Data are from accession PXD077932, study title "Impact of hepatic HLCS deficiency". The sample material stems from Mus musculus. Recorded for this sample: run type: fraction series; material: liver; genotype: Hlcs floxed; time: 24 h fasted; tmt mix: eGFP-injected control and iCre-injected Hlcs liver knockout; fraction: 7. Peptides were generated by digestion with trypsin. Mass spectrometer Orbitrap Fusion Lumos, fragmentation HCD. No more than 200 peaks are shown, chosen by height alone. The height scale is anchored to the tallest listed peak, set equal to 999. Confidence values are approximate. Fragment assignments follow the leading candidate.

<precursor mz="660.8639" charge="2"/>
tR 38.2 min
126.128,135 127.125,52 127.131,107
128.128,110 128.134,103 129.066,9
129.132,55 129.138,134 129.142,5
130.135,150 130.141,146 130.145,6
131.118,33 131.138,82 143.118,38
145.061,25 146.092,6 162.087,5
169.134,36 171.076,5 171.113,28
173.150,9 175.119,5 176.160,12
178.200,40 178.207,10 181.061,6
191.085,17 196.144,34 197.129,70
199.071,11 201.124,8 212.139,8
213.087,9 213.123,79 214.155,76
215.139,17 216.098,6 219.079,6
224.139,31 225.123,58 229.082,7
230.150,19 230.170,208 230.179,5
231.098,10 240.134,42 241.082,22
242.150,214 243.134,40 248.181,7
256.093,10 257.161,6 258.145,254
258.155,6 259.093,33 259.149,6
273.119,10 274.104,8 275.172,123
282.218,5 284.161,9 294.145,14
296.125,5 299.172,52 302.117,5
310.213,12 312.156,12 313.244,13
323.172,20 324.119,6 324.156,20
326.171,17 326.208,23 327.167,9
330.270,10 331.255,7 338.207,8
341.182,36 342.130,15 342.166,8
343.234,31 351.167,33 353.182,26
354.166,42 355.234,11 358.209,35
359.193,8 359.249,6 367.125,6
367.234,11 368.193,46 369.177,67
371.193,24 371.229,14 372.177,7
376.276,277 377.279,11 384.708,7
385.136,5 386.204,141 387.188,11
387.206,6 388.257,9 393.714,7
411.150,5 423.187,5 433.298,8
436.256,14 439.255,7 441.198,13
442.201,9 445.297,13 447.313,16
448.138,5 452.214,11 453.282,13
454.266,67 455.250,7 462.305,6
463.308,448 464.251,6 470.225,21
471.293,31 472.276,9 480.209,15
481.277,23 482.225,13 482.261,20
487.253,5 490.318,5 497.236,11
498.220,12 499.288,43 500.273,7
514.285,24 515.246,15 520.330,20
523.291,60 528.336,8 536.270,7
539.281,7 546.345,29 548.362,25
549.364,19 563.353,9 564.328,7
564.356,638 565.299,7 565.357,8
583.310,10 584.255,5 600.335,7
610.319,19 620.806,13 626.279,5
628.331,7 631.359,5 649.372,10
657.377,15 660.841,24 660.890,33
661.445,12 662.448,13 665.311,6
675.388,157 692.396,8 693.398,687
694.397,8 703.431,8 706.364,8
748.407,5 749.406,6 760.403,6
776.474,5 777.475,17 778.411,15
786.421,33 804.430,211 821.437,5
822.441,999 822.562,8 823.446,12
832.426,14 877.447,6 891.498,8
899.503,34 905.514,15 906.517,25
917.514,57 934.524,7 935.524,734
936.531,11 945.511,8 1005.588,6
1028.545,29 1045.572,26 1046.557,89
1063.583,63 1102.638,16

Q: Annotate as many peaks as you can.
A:
- 376.276: y1 +K[TMT6plex]
- 463.308: y2 +S
- 564.356: y3 +T
- 693.398: y4 +E
- 822.441: y5 +E
- 935.524: y6 +L
- 1063.583: y7 +Q
- 145.061: b2 +SG
- 258.145: b3 +L
- 386.204: b4 +Q
- 499.288: b5 +L
- 628.331: b6 +E
- 359.249: y1-17
- 445.297: y2-18
- 546.345: y3-18
- 675.388: y4-18
- 804.430: y5-18
- 917.514: y6-18
- 1045.572: y7-18
- 1046.557: y7-17
- 523.291: y7-18^2
- 240.134: b3-18
- 368.193: b4-18
- 369.177: b4-17
- 481.277: b5-18
- 482.261: b5-17
- 610.319: b6-18
- 230.150: a3
- 358.209: a4
- 471.293: a5
- 600.335: a6
- 143.118: int GL-28
- 171.113: int GL
- 213.087: int ET-18
- 214.155: int LQ-28
- 215.139: int LE-28
- 225.123: int LE-18
- 231.098: int ET
- 241.082: int EE-18
- 242.150: int LQ
- 243.134: int LE
- 259.093: int EE
- 299.172: int GLQ
- 353.182: int QLE-18
- 354.166: int LEE-18
- 355.234: int LQL
- 371.193: int QLE
- 372.177: int LEE
- 230.170: intact tag
- 126.128: reporter
- 127.125: reporter
- 127.131: reporter
- 128.128: reporter
- 128.134: reporter
- 129.132: reporter
- 129.138: reporter
- 129.142: reporter
- 130.135: reporter
- 130.141: reporter
- 130.145: reporter
- 131.138: reporter
- 259.149: b3+i
- 377.279: y1+i
- 387.206: b4+i
- 565.357: y3+i
- 694.397: y4+i
- 823.446: y5+i
- 936.531: y6+i

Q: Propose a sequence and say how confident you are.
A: SGLQLEETSK[TMT6plex], probability 99%

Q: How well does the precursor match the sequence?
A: Theoretical m/z 660.8641; mass error -0.2 ppm.